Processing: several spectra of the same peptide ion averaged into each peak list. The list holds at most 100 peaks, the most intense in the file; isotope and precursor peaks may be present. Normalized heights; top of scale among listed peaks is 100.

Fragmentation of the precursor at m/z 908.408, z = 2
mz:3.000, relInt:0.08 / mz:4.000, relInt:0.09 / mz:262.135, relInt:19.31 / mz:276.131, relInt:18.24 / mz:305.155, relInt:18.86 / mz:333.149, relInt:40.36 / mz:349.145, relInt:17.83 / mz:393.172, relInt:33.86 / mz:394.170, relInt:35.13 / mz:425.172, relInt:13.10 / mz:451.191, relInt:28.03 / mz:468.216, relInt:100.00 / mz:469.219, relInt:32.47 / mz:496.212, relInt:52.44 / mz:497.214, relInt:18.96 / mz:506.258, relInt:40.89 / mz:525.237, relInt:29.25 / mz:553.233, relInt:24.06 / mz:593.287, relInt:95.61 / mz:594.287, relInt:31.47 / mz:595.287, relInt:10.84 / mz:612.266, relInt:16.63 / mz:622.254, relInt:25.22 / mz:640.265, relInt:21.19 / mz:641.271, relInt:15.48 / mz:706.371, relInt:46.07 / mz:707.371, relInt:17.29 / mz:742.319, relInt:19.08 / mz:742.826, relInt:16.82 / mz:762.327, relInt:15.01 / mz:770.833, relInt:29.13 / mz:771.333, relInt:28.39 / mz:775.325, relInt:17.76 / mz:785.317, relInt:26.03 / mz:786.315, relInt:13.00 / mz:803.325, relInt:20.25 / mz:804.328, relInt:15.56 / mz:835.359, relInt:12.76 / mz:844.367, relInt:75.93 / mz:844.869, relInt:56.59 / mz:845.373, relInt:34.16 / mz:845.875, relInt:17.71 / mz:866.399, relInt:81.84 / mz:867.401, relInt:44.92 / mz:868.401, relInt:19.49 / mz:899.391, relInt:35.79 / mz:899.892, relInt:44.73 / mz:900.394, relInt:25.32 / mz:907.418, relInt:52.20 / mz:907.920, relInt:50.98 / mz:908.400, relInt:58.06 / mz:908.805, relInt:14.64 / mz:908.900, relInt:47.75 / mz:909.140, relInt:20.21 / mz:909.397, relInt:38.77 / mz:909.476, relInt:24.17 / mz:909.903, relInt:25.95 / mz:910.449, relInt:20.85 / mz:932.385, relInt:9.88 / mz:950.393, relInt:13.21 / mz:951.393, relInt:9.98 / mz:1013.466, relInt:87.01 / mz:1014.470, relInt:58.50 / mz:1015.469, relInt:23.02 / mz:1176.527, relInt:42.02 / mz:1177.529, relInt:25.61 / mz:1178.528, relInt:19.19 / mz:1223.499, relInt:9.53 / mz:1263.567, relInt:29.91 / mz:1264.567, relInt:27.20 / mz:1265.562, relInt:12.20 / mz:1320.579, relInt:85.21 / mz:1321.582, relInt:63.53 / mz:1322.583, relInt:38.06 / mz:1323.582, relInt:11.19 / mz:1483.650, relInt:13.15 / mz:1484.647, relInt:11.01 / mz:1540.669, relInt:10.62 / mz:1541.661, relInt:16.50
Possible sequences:
#1 GAFGYGSYFC(+57.02)LSLMDK, probability 99%
PTMs: carbamidomethylation on C10; Elemental formula: C83H118N18O24S2; Bond coverage: 13 of 15; Order not shown by the fragments: G1-A2, D15-K16
Peak assignments: 262.14 (y2) | 276.13 (b3) | 305.16 (a4) | 333.15 (b4) | 393.17 (y3) | 425.17 (int FGYG) | 468.22 (a5) | 469.22 (a5 M+1) | 496.21 (b5) | 497.21 (b5 M+1) | 506.26 (y4) | 525.24 (a6) | 553.23 (b6) | 593.29 (y5) | 594.29 (y5 M+1) | 595.29 (y5 M+2) | 612.27 (a7) | 622.25 (b7-H2O) | 640.27 (b7) | 641.27 (b7 M+1) | 706.37 (y6) | 707.37 (y6 M+1) | 742.32 (y12 2+) | 742.83 (y12 2+ M+1) | 762.33 (y13-NH3 2+) | 770.83 (y13 2+) | 771.33 (y13 2+ M+1) | 775.33 (a8) | 785.32 (b8-H2O) | 786.32 (b8-H2O M+1) | 803.33 (b8) | 804.33 (b8 M+1) | 835.36 (y14-H2O 2+) | 844.37 (y14 2+) | 844.87 (y14 2+ M+1) | 845.37 (y14 2+ M+2) | 845.88 (y14 2+ M+3) | 866.40 (y7) | 867.40 (y7 M+1) | 868.40 (y7 M+2) | 899.39 (parent-H2O 2+) | 899.89 (parent-H2O 2+ M+1) | 900.39 (parent-H2O 2+ M+2) | 908.40 (parent 2+) | 908.90 (parent 2+ M+1) | 909.40 (parent 2+ M+2) | 909.90 (parent 2+ M+3) | 932.39 (b9-H2O) | 950.39 (b9) | 951.39 (b9 M+1) | 1013.47 (y8) | 1014.47 (y8 M+1) | 1015.47 (y8 M+2) | 1176.53 (y9) | 1177.53 (y9 M+1) | 1178.53 (y9 M+2) | 1223.50 (b11) | 1263.57 (y10) | 1264.57 (y10 M+1) | 1265.56 (y10 M+2) | 1320.58 (y11) | 1321.58 (y11 M+1) | 1322.58 (y11 M+2) | 1323.58 (y11 M+3) | 1483.65 (y12) | 1484.65 (y12 M+1) | 1540.67 (y13) | 1541.66 (y13 M+1)

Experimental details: The sample material stems from Zea mays. These are CID spectra.